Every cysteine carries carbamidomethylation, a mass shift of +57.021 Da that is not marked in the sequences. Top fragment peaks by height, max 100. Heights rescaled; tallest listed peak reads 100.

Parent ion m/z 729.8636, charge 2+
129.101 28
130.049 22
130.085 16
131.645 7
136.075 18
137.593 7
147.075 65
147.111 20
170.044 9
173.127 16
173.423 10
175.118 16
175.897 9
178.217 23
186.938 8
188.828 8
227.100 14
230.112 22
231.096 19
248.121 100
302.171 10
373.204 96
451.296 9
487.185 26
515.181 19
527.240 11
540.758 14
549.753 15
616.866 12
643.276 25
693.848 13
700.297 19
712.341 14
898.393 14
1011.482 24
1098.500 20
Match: FDDHKGPTISLTQ
Confidence in the match: 99%
Other contenders: none found
Modifications: none | Formula: C64H99N17O22 | Error: -1.7 ppm | Explained intensity: 52% | Bonds covered: 8 of 12 | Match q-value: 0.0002 | Source protein: V-type proton ATPase subunit S1 (ATP6AP1, Q15904) | Peptide ends: one end was not made by the enzyme
Peaks accounted for:
y1-NH3	130.049
y1	147.075
y2-H2O	230.112
y2-NH3	231.096
y2	248.121
a4	487.185
b4	515.181
b10-H2O(2+)	540.758
b10(2+)	549.753
b5	643.276
b6	700.297
b8	898.393
b9	1011.482
b10	1098.500

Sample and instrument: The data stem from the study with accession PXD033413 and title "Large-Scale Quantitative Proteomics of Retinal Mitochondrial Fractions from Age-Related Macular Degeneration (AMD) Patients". Biological source: Homo sapiens. Sample conditions: material: retinal pigment epithelium, organelle-enriched fraction; clinical group: no AMD (Minnesota Grading System stage 1). Proteins were subjected to digestion with trypsin. The mass spectrometer was Orbitrap Fusion Lumos.